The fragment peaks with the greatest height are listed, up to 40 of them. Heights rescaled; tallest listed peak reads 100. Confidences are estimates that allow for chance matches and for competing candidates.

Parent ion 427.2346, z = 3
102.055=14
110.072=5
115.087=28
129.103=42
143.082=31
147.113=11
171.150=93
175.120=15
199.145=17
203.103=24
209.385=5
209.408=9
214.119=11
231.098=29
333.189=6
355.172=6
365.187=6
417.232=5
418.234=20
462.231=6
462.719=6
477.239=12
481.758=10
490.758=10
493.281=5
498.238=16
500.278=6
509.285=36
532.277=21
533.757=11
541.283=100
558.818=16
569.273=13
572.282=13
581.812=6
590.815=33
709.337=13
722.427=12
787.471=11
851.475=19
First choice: VVTEETKKAM[+15.9949]K - 0.99
Mods: oxidation on M10
Formula: C54H98N14O19S
Calculated mass: 1278.6853 Da
Backbone bonds with an ion: 8 of 10
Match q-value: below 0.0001
Observed mass: 1278.682 Da
Peak identities:
y1 147.113
y3 365.187
y4 493.281
y6 722.427
y7 851.475
y8++ 490.758
y9++ 541.283
y10++ 590.815
b2 199.145
y1-H2O 129.103
y7-CH4SO 787.471
y7-H2O++ 417.232
y8-H2O++ 481.758
y9-CH4SO++ 509.285
y9-H2O++ 532.277
y10-CH4SO++ 558.818
y10-H2O++ 581.812
a2 171.150
internal-TE-CO 203.103
internal-TE 231.098
immonium E 102.055

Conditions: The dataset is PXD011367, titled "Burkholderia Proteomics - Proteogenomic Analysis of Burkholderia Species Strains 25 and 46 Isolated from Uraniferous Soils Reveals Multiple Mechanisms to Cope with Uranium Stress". Source organism: Burkholderia sp. H5.7(2011). The protease used was trypsin. Instrument for these spectra: Q Exactive.